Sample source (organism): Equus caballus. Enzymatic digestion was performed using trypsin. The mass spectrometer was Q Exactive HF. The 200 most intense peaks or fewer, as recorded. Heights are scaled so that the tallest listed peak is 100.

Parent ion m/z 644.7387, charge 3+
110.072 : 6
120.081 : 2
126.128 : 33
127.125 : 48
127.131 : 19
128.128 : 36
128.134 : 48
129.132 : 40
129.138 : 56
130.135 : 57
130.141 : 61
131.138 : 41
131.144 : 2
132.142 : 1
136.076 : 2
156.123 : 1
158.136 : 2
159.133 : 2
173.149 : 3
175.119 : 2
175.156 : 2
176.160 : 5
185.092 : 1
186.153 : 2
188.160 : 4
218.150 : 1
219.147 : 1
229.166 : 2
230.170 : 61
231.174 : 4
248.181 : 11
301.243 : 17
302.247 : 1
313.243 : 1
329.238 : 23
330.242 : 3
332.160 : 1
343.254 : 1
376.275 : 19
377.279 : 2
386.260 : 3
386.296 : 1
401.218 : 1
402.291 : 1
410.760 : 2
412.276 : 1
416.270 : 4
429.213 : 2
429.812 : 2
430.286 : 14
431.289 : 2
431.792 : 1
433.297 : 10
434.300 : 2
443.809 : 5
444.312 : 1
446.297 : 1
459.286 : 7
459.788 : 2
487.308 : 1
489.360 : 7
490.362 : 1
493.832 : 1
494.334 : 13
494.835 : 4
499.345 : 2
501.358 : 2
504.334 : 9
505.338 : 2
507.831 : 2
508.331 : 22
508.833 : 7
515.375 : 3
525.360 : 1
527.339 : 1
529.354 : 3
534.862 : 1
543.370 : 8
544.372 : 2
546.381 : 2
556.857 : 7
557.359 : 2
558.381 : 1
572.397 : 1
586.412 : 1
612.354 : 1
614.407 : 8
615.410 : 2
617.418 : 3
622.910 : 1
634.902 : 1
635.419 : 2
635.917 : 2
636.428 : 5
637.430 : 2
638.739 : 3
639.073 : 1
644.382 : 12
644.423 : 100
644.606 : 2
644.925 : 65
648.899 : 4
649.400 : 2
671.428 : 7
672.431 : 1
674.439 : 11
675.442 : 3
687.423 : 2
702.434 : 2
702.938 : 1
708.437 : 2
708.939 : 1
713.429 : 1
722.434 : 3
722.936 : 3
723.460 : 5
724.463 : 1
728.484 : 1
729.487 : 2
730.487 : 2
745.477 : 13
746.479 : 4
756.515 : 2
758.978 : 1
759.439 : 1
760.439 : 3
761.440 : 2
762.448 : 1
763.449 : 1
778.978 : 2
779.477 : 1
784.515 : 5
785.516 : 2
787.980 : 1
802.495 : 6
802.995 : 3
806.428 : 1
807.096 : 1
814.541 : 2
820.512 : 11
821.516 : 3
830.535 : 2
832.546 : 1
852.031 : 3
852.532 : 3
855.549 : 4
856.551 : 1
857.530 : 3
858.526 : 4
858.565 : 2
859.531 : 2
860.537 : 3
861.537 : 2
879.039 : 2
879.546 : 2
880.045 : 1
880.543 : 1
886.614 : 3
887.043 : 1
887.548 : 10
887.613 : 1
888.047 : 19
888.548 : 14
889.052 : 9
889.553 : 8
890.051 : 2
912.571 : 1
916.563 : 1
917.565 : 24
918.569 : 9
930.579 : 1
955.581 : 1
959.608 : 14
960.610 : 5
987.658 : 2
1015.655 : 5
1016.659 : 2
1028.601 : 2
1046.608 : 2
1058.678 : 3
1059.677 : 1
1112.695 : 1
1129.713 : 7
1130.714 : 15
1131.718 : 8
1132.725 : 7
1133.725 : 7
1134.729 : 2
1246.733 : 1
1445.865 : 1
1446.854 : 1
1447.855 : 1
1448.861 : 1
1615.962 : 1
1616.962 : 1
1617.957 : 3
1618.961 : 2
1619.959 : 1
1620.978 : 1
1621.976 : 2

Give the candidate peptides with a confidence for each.
1. [+229.1629]-VSLK[+229.1629]EPPSFIK[+229.1629] (confidence 99%)

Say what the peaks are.
120.081 -> imm. F, 126.128 -> tag reporter, 127.125 -> tag reporter, 127.131 -> tag reporter, 128.128 -> tag reporter, 128.134 -> tag reporter, 129.132 -> tag reporter, 129.138 -> tag reporter, 130.135 -> tag reporter, 130.141 -> tag reporter, 131.138 -> tag reporter, 131.144 -> tag reporter, 132.142 -> tag reporter 13C, 230.170 -> tag ion, 231.174 -> tag ion 13C, 301.243 -> a1, 302.247 -> a1 13C, 329.238 -> b1, 330.242 -> b1 13C, 332.160 -> PSF internal, 376.275 -> y1, 377.279 -> y1 13C, 410.760 -> y5++, 416.270 -> b2, 429.213 -> PPSF internal, 443.809 -> b4++, 444.312 -> b4++ 13C, 459.286 -> y6++, 459.788 -> y6++ 13C, 489.360 -> y2, 490.362 -> y2 13C, 501.358 -> a3, 508.331 -> b5++, 508.833 -> b5++ 13C, 529.354 -> b3, 556.857 -> b6++, 557.359 -> b6++ 13C, 558.381 -> SLK[+229.1629] internal, 636.428 -> y3, 637.430 -> y3 13C, 638.739 -> p-H2O+++, 639.073 -> p-H2O+++ 13C, 648.899 -> b8++, 649.400 -> b8++ 13C, 687.423 -> SLK[+229.1629]E internal, 702.434 -> y8++, 702.938 -> y8++ 13C, 713.429 -> b9-H2O++, 722.434 -> b9++, 722.936 -> b9++ 13C, 723.460 -> y4, 724.463 -> y4 13C, 758.978 -> y9++, 778.978 -> b10++, 779.477 -> b10++ 13C, 802.495 -> y10++, 802.995 -> y10++ 13C, 820.512 -> y5, 821.516 -> y5 13C, 886.614 -> b4, 887.613 -> b4 13C, 917.565 -> y6, 918.569 -> y6 13C, 987.658 -> a5, 1015.655 -> b5, 1016.659 -> b5 13C, 1028.601 -> y7-H2O, 1046.608 -> y7
Probable co-eluting peptide: [+229.1629]-VTIAGLAGK[+229.1629] (2+), giving 430.286 -> b2, 433.297 -> y2, 504.334 -> y3, 543.370 -> b3, 614.407 -> b4, 617.418 -> y4, 671.428 -> b5, 674.439 -> y5, 745.477 -> y6, 784.515 -> b6, 855.549 -> b7, 858.565 -> y7, 912.571 -> b8, 959.608 -> y8